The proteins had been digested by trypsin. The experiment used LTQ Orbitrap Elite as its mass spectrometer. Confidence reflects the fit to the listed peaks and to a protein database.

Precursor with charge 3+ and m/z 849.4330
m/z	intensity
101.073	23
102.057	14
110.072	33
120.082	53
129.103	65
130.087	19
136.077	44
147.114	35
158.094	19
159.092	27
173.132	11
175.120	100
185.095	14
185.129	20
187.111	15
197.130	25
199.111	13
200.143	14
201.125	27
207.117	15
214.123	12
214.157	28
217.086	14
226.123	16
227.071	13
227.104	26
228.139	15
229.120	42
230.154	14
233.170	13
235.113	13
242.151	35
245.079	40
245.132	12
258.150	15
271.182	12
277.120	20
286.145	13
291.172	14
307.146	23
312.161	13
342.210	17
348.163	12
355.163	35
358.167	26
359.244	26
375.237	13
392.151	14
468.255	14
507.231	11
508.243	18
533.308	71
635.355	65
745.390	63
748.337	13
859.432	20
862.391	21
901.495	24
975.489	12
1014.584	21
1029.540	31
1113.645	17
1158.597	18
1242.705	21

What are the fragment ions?
101.073 immonium Q, 102.057 immonium E, 136.077 immonium Y, 158.094 y1-NH3, 175.120 y1, 230.154 b2, 258.150 y5-H2O++, 286.145 internal VEG, 355.163 internal PEQ, 375.237 y3, 508.243 b4, 533.308 y5, 745.390 y7, 859.432 y8, 862.391 b7, 975.489 b8, 1029.540 y10

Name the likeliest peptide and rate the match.
1) TKYDPEQIQVSVEGLNPDGTLSR	confident, 99%

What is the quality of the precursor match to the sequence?
The calculated m/z is 849.4293, so the error is +4.4 ppm.

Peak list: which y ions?
y1, y3, y5, y7, y8 and y10.